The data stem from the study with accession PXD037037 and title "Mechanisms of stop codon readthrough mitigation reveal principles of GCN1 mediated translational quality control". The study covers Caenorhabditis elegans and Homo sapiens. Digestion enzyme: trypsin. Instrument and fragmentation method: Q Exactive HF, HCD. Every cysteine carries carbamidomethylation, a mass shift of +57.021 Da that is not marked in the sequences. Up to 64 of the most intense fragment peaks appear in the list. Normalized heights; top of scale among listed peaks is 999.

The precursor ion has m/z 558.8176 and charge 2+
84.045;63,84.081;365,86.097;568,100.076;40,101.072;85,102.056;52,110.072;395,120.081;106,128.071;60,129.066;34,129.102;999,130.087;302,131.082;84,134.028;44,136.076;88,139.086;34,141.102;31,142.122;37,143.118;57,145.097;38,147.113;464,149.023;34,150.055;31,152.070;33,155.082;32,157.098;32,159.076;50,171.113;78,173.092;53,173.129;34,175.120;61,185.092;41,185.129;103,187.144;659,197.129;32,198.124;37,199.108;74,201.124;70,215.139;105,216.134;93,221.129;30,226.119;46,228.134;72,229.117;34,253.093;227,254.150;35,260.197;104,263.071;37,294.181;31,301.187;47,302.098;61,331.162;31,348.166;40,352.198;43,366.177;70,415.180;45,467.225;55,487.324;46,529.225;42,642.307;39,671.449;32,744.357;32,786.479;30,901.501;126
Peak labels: y1+ = 147.113, y2+ = 260.197, y4+ = 487.324, y6+ = 671.449, y7+ = 786.479, y8+ = 901.501, b2+ = 216.134, b3+ = 331.162, b7+ = 744.357, y1-H2O+ = 129.102, y1-NH3+ = 130.087, b2-H2O+ = 198.124, b2-NH3+ = 199.108, internal DDA = 302.098, internal DDAI = 415.180, imm(K-NH3) = 84.081, imm(L/I) = 86.097
Ranked matches:
* SKDDAINILK (confidence 99%)
Mods: none
Formula: C48H85N13O17
Calculated monoisotopic mass: 1115.6186 Da
Precursor error: +1.8 ppm
Intensity explained: 49%
Backbone bonds with an ion: 7 of 9
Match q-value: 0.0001
Protein match: Peptidyl-prolyl cis-trans isomerase (pinn-1, Q9N492)
Position in protein: 76-85
Species: Caenorhabditis elegans
Measured neutral mass: 1115.621 Da
Stretches of unproven order: S1-K2, A5-I6